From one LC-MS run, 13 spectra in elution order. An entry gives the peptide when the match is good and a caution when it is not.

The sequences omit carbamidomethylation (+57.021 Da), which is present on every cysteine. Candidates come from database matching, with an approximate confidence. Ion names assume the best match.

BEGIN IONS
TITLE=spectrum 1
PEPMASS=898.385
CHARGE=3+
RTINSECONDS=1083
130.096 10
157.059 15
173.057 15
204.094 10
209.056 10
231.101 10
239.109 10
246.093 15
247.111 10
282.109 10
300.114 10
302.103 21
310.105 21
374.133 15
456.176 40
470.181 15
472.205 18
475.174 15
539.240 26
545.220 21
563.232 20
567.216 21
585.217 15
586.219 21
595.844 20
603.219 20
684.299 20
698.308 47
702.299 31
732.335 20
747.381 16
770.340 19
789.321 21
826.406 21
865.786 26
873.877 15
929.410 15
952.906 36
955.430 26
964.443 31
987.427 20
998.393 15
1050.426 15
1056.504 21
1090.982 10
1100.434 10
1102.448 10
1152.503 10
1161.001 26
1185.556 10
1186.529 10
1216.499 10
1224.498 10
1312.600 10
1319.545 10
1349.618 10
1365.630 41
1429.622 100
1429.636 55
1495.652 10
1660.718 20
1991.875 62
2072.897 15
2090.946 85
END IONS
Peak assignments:
698.308 → y7
826.406 → y8
955.430 → y9
1056.504 → y10
1185.556 → y11
1429.622 → y13
873.877 → y16²⁺
952.906 → y18²⁺
1991.875 → y19
2090.946 → y20
1161.001 → y22²⁺
603.219 → b6
702.299 → b7
789.321 → b8
1365.630 → y13-CH4SO
987.427 → y19-H2O²⁺
2072.897 → y20-H2O
1152.503 → y22-NH3²⁺
456.176 → b5-H2O
585.217 → b6-H2O
1102.448 → b21-H2O²⁺
173.057 → int(GD)
Shortlist:
1. AGDETEVSSASTEPM[Oxidation]ETEKPEHTSGA, highly likely
Chemical formula: C107H169N29O50S | Monoisotopic mass: 2692.1294 Da | Explained intensity: 50% | Protein's organism: Cucumis melo | Order taken from the database: A1-E4, T5-E6, S9-A10, S11-E13, P14-M15, P20-A26

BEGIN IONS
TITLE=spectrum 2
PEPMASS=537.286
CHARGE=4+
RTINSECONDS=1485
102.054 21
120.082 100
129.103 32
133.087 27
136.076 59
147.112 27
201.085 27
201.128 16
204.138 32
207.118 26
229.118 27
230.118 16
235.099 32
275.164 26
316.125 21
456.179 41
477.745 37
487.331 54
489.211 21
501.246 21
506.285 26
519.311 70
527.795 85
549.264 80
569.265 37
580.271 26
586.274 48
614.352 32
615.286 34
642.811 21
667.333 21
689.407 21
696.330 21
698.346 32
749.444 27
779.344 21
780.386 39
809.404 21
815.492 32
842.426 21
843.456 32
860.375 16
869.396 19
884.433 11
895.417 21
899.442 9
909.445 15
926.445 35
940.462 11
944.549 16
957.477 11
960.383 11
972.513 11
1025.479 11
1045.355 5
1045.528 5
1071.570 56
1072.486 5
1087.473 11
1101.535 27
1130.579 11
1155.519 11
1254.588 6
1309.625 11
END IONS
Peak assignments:
147.112 → y1
940.462 → y7
586.274 → y9²⁺
642.811 → y10²⁺
884.433 → y14²⁺
749.444 → b6
667.333 → b16³⁺
129.103 → y1-H2O
102.054 → immonium E
136.076 → immonium Y
Shortlist:
1. KHLEQLLLACHHYINEK, highly likely
Chemical formula: C96H152N28O26S | Monoisotopic mass: 2145.1153 Da | Explained intensity: 16% | Protein's organism: Cucumis melo | Order taken from the database: K1-L3, E4-L6, A9-C10, H11-E16

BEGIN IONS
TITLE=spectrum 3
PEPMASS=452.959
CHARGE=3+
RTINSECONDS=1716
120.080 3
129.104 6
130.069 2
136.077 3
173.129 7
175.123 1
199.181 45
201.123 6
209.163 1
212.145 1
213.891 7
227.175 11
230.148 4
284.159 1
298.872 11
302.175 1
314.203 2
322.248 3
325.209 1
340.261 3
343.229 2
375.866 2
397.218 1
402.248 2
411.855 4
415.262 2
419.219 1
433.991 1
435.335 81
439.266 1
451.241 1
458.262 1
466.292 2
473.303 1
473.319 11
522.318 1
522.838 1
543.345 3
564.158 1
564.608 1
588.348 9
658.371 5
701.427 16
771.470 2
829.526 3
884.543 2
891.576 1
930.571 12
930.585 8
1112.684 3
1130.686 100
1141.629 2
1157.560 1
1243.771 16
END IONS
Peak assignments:
473.319 → y4
588.348 → y5
701.427 → y6
829.526 → y7
415.262 → y7²⁺
930.571 → y8
1130.686 → y10
1243.771 → y11
227.175 → b2
314.203 → b3
884.543 → b8
129.104 → y1-H2O
1112.684 → y10-H2O
209.163 → b2-H2O
199.181 → a2
173.129 → int(IS-CO)
201.123 → int(IS)
230.148 → int(TK)
458.262 → int(TKLD)
Shortlist:
1. LISITKLDIRGK, almost certain
Chemical formula: C61H113N17O17 | Monoisotopic mass: 1355.8500 Da | Explained intensity: 61% | Protein's organism: Cucumis melo | Order taken from the database: I9-K12

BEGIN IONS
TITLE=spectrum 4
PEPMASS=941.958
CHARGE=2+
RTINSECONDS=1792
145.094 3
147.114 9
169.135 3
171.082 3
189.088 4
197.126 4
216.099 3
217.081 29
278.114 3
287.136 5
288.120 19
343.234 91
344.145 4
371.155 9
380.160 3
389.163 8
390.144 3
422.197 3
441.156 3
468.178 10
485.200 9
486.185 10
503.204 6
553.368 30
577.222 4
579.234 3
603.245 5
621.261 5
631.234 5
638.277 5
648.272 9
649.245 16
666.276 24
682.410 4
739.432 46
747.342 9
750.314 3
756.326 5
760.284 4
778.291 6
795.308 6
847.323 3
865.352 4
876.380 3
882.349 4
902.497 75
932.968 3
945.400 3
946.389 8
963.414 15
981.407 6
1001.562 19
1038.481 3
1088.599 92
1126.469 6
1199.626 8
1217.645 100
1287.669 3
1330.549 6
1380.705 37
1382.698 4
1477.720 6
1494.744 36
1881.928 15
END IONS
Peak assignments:
147.114 → y1
343.234 → y3
553.368 → y5
682.410 → y6
739.432 → y7
902.497 → y8
1001.562 → y9
1088.599 → y10
1217.645 → y11
1380.705 → y12
1494.744 → y13
217.081 → b2
288.120 → b3
389.163 → b4
503.204 → b5
666.276 → b6
795.308 → b7
882.349 → b8
981.407 → b9
1330.549 → b12
1199.626 → y11-H2O
1477.720 → y13-NH3
371.155 → b4-H2O
485.200 → b5-H2O
486.185 → b5-NH3
648.272 → b6-H2O
649.245 → b6-NH3
778.291 → b7-NH3
963.414 → b9-H2O
1126.469 → b10-H2O
189.088 → a2
638.277 → a6
932.968 → parent-H2O²⁺
169.135 → int(PV-CO)
197.126 → int(PV)
216.099 → int(TN)
278.114 → int(NY)
287.136 → int(ATN)
Shortlist:
1. SEATNYESVYGEPIPVK, almost certain
Chemical formula: C84H127N19O30 | Monoisotopic mass: 1881.8996 Da | Explained intensity: 86% | Protein's organism: Cucumis melo | Order taken from the database: S1-E2, P13-I14, P15-V16

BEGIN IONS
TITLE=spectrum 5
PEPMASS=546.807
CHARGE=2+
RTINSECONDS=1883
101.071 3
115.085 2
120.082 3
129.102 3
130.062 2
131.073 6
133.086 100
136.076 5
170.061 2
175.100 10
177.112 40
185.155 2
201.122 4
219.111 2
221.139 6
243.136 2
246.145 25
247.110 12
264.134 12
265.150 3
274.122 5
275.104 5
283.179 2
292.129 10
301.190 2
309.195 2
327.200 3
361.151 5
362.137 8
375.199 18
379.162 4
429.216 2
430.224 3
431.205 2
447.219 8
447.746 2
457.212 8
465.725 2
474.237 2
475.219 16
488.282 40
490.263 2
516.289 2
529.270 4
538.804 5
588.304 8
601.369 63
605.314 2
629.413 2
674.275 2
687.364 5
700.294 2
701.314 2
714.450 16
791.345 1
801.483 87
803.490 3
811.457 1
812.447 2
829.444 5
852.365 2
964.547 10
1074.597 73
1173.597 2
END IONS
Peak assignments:
375.199 → y3
488.282 → y4
601.369 → y5
301.190 → y5²⁺
714.450 → y6
801.483 → y7
964.547 → y8
292.129 → b2
379.162 → b3
274.122 → b2-H2O
275.104 → b2-NH3
361.151 → b3-H2O
362.137 → b3-NH3
474.237 → b4-H2O
475.219 → b4-NH3
588.304 → b5-NH3
829.444 → b7-H2O
101.071 → a1
264.134 → a2
201.122 → int(SL)
243.136 → int(IE)
136.076 → immonium Y
Shortlist:
1. QYSLLIEAR, almost certain
Chemical formula: C49H81N13O15 | Monoisotopic mass: 1091.5975 Da | Explained intensity: 48% | Protein's organism: Cucumis melo | Order taken from the database: E7-R9

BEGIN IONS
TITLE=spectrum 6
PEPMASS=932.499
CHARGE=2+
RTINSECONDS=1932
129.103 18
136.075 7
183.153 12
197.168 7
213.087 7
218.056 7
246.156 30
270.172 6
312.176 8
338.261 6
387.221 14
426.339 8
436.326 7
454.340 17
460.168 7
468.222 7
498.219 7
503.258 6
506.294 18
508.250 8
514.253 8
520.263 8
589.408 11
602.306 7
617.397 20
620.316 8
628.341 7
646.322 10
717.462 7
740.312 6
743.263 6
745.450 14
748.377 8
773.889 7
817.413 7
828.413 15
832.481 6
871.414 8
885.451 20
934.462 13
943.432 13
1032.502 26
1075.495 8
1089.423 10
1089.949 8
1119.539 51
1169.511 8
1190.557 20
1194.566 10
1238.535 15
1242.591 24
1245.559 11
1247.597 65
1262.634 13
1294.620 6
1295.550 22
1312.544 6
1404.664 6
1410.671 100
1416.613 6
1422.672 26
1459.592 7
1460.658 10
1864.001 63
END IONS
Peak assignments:
246.156 → y2
828.413 → y7
885.451 → y8
1032.502 → y9
1119.539 → y10
1190.557 → y11
1247.597 → y12
1410.671 → y13
454.340 → b4
617.397 → b5
745.450 → b7
832.481 → b8
508.250 → y9-NH3²⁺
436.326 → b4-H2O
426.339 → a4
589.408 → a5
717.462 → a7
136.075 → immonium Y
Shortlist:
1. KILVYGASFGPELQDAR, almost certain
Chemical formula: C85H134N22O25 | Monoisotopic mass: 1862.9890 Da | Explained intensity: 46% | Protein's organism: Cucumis melo | Order taken from the database: K1-V4, P11-D15, A16-R17

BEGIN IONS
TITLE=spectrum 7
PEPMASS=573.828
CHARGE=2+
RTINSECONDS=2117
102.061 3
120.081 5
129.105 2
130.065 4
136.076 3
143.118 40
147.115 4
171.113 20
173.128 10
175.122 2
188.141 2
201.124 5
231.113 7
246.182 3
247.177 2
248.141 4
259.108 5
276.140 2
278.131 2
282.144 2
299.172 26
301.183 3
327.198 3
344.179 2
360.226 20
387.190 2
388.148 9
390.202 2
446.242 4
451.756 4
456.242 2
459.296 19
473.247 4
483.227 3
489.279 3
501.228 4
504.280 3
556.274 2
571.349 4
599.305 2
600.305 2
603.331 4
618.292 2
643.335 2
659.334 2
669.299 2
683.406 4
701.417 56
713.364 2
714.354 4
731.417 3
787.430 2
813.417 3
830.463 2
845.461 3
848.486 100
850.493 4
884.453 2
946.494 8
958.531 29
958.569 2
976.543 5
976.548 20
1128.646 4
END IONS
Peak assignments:
147.115 → y1
246.182 → y2
360.226 → y3
459.296 → y4
701.417 → y6
848.486 → y7
976.548 → y8
171.113 → b2
299.172 → b3
446.242 → b4
787.430 → b7
683.406 → y6-H2O
830.463 → y7-H2O
958.531 → y8-H2O
282.144 → b3-NH3
884.453 → b8-NH3
143.118 → a2
390.202 → int(FEL)
120.081 → immonium F
Shortlist:
1. GLQFELVNVK, almost certain
Chemical formula: C53H87N13O15 | Monoisotopic mass: 1145.6445 Da | Explained intensity: 70% | Protein's organism: Cucumis melo | Order taken from the database: G1-L2, E5-L6

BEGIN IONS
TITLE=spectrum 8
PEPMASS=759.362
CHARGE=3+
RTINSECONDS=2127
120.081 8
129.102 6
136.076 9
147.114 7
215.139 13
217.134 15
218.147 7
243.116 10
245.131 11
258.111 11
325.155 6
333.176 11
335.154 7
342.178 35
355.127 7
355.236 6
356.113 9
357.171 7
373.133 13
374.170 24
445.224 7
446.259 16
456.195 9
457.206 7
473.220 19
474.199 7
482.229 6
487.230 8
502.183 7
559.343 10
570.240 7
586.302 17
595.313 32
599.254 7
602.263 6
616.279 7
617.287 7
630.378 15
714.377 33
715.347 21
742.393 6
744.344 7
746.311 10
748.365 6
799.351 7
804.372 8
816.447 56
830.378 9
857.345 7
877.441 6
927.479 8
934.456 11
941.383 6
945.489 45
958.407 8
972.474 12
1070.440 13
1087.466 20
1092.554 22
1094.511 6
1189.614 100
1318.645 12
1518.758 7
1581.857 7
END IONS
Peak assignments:
147.114 → y1
218.147 → y2
333.176 → y3
446.259 → y4
559.343 → y5
630.378 → y6
816.447 → y8
945.489 → y9
1092.554 → y10
1189.614 → y11
595.313 → y11²⁺
1318.645 → y12
342.178 → b3
473.220 → b4
586.302 → b5
715.347 → b6
830.378 → b7
1087.466 → b9
129.102 → y1-H2O
742.393 → y7-NH3
927.479 → y9-H2O
325.155 → b3-NH3
456.195 → b4-NH3
1070.440 → b9-NH3
445.224 → a4
245.131 → int(MI)
355.127 → int(EDQ-H2O)
373.133 → int(EDQ)
374.170 → int(EPF)
487.230 → int(NQMI)
120.081 → immonium F
Shortlist:
1. VNQMIEDQEPFEGEALLDAK, almost certain
Chemical formula: C98H154N24O36S | Monoisotopic mass: 2275.0678 Da | Explained intensity: 67% | Order taken from the database: V1-Q3, G13-E14

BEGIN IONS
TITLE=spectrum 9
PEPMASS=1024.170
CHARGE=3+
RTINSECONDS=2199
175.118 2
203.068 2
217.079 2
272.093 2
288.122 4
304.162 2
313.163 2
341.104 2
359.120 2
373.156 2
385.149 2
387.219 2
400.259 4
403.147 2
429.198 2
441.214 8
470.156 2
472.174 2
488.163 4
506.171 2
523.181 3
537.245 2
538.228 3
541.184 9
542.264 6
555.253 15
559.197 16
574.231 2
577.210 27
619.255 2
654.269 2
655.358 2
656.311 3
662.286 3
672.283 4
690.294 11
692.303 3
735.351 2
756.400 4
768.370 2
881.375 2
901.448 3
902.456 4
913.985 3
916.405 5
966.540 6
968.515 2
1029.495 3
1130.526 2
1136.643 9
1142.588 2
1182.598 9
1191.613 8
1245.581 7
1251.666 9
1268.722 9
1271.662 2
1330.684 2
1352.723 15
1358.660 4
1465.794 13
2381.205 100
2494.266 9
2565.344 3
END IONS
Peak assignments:
175.118 → y1
304.162 → y2
441.214 → y3
542.264 → y4
655.358 → y5
756.400 → y6
966.540 → y8
1136.643 → y10
1251.666 → y11
1352.723 → y12
1465.794 → y13
913.985 → y16²⁺
1142.588 → y20²⁺
2381.205 → y21
2494.266 → y22
2565.344 → y23
203.068 → b2
506.171 → b5
577.210 → b6
690.294 → b7
1182.598 → y21-NH3²⁺
272.093 → b3-H2O
359.120 → b4-H2O
488.163 → b5-H2O
559.197 → b6-H2O
672.283 → b7-H2O
555.253 → int(PNTQN)
Shortlist:
1. DSSSEAIPNTQNPTYLTDLGPITITHER, almost certain
Chemical formula: C131H208N36O49 | Monoisotopic mass: 3069.4891 Da | Explained intensity: 72% | Order taken from the database: D1-S2, S3-E5, N9-N12, P13-Y15, L19-G20, P21-I22

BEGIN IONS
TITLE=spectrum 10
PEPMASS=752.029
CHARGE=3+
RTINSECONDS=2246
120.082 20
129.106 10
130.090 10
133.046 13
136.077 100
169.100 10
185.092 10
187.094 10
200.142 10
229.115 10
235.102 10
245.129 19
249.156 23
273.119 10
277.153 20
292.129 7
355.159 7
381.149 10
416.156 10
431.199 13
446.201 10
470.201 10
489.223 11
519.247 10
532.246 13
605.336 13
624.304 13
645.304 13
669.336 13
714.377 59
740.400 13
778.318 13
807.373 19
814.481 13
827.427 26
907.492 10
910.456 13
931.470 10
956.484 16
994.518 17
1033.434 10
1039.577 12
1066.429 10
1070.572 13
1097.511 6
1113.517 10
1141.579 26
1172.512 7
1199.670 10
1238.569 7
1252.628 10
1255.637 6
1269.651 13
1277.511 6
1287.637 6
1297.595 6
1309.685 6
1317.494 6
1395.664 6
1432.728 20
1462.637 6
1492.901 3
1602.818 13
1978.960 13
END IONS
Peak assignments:
907.492 → y8
994.518 → y9
1141.579 → y10
1269.651 → y11
1432.728 → y12
1602.818 → y14
277.153 → b2
1113.517 → b9
1252.628 → y11-NH3
249.156 → a2
273.119 → int(TNG)
120.082 → immonium F
136.077 → immonium Y
Shortlist:
1. YLCTNGIYQFSEFADKVAK, highly likely
Chemical formula: C103H152N24O31S | Monoisotopic mass: 2253.0776 Da | Explained intensity: 33% | Protein's organism: Cucumis melo | Order taken from the database: Y1-L2, C3-N5, G6-I7, E12-K19

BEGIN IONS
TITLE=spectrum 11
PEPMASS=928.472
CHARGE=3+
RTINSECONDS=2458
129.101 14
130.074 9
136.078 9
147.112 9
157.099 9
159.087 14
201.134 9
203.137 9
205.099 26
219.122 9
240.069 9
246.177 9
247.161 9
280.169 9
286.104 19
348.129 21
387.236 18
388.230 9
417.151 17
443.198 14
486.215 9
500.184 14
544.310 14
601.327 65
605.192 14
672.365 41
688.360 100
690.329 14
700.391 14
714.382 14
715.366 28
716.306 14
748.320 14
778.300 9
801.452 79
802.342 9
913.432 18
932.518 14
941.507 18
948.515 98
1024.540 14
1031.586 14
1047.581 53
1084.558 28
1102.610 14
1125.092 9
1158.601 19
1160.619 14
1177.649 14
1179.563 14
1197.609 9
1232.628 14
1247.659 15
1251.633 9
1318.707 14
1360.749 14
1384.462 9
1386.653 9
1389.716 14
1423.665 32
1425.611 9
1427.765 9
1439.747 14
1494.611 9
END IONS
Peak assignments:
147.112 → y1
246.177 → y2
601.327 → y6
688.360 → y7
801.452 → y8
948.515 → y9
1047.581 → y10
1247.659 → y12
1360.749 → y13
1024.540 → y19²⁺
348.129 → b3
1423.665 → b13
129.101 → y1-H2O
1158.601 → y11-H2O
672.365 → y13-NH3²⁺
417.151 → b4-H2O
205.099 → a2
Shortlist:
1. TMDSTSLTSEKLELAEVFLSPSGNVK, highly likely
Chemical formula: C120H199N29O44S | Monoisotopic mass: 2782.3946 Da | Explained intensity: 51% | Protein's organism: Cucumis melo | Order taken from the database: T1-D3, S4-L7, T8-E13, A15-E16, P21-N24

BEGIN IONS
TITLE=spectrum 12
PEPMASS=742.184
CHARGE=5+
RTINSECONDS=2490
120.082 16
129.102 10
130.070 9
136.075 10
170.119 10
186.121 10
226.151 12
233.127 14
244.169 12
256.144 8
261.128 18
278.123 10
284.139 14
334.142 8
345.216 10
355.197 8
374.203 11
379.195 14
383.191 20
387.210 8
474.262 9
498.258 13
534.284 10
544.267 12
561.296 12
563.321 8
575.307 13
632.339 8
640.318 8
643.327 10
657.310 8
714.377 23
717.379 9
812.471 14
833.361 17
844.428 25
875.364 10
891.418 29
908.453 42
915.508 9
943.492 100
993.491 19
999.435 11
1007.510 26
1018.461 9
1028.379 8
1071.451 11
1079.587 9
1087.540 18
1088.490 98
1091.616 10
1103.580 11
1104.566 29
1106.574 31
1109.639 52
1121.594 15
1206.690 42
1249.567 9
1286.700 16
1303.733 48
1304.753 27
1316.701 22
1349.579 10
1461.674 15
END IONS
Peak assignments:
244.169 → y2
345.216 → y3
812.471 → y7
1109.639 → y10
1206.690 → y11
1303.733 → y12
833.361 → b7
1088.490 → b10
1461.674 → b13
1121.594 → b31³⁺
129.102 → y1-H2O
1091.616 → y10-H2O
1286.700 → y12-NH3
999.435 → b9-H2O
1071.451 → b10-NH3
186.121 → a2
334.142 → int(FEG)
563.321 → int(PPPSLA)
120.082 → immonium F
136.075 → immonium Y
Shortlist:
1. NVM[Oxidation]SNRDPSAPYLPGEVKFEGVPPPSLAPWLTPK, highly likely
Chemical formula: C170H260N42O49S | Monoisotopic mass: 3705.8865 Da | Explained intensity: 37% | Protein's organism: Cucumis melo | Order taken from the database: N1-D7, P8-A10, P11-L13, P14-V22, P25-L27, A28-L31, P33-K34

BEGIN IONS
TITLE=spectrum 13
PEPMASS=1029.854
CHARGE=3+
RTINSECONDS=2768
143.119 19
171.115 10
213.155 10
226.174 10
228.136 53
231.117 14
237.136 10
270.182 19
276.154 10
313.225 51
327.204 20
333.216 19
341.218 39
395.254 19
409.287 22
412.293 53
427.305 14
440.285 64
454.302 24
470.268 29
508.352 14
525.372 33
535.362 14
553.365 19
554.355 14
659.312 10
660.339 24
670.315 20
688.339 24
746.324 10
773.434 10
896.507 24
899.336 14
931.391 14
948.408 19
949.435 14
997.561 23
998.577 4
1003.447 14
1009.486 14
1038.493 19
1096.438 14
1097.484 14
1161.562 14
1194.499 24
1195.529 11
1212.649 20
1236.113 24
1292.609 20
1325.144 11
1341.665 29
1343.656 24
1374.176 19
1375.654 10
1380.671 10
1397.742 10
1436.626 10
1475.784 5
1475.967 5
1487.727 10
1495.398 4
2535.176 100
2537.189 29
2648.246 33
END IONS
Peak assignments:
333.216 → y3
470.268 → y4
896.507 → y8
997.561 → y9
1212.649 → y11
1341.665 → y12
1009.486 → y18²⁺
2535.176 → y23
2648.246 → y24
1374.176 → y25²⁺
171.115 → b2
228.136 → b3
341.218 → b4
440.285 → b5
553.365 → b6
535.362 → b6-H2O
143.119 → a2
313.225 → a4
412.293 → a5
525.372 → a6
237.136 → int(HV)
270.182 → int(GLV)
Shortlist:
1. GLGLVLPFSEGGLMEM[Oxidation]VESQTAQNLHVSK, about even
2. GLGLVLPFSEGGLM[Oxidation]EMVESQTAQNLHVSK, about even
The fragments leave the site open.
Protein's organism: Cucumis melo

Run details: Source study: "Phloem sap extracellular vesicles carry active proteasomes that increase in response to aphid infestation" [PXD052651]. organism=Cucumis melo var. momordica. Experimental condition: material: phloem sap extracellular vesicles. The protease here was trypsin. Tandem mass spectra were obtained on TripleTOF 5600.